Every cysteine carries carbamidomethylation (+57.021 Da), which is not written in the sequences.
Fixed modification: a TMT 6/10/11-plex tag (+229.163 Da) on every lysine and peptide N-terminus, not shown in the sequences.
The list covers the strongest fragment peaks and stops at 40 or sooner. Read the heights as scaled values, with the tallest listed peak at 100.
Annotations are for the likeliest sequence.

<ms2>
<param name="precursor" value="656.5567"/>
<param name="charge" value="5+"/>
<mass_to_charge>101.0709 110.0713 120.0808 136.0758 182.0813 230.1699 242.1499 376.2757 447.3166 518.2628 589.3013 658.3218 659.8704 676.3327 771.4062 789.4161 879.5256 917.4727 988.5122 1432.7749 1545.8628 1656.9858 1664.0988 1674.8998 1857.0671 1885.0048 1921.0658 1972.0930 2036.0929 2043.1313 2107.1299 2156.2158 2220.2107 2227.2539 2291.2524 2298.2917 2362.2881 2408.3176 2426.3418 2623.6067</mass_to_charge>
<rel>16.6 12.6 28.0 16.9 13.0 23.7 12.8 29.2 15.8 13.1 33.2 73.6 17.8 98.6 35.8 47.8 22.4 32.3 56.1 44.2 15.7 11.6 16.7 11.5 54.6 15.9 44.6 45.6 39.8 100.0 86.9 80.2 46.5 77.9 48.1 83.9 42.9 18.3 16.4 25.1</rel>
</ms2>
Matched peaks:
m/z 376.2757: y1 +K
m/z 447.3166: y2 +A
m/z 1921.0658: y13
m/z 2036.0929: y14 +D
m/z 2107.1299: y15 +A
m/z 2220.2107: y16 +I
m/z 2291.2524: y17 +A
m/z 2362.2881: y18 +A
m/z 518.2628: b2 +QC
m/z 589.3013: b3 +A
m/z 676.3327: b4 +S
m/z 789.4161: b5 +L
m/z 917.4727: b6 +Q
m/z 988.5122: b7 +A
m/z 1656.9858: y11-CH4SO
m/z 1857.0671: y13-CH4SO
m/z 1972.0930: y14-CH4SO
m/z 2043.1313: y15-CH4SO
m/z 2156.2158: y16-CH4SO
m/z 2227.2539: y17-CH4SO
m/z 2298.2917: y18-CH4SO
m/z 2426.3418: y19-CH4SO
m/z 658.3218: b4-H2O
m/z 771.4062: b5-H2O
m/z 242.1499: LQ internal
m/z 101.0709: immonium Q
m/z 230.1699: cleaved tag
Ranking:
  QCASLQAAIADAEQRGEM(+15.99)ALKDAK, probability 0.99
Molecular formula: C129[13C]12H239N36[15N]3O45S2
Error: +3.2 ppm
Matched intensity: 83%
Bonds covered: 12 of 23
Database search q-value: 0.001
Organism: Homo sapiens
Precursor neutral mass: 3277.747 Da
Order not fixed by the main ion series: Q1-C2, A12-D22

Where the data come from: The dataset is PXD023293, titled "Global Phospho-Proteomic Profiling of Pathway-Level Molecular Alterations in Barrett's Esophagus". Species: Homo sapiens. Sample details: material: esophageal biopsy; multiplexed: Barrett's esophagus, paired adjacent normal and non-Barrett's control biopsies. The enzyme used for digestion was trypsin. Instrument | Q Exactive HF-X. The software merged each recognised isotope cluster into one peak at charge 1.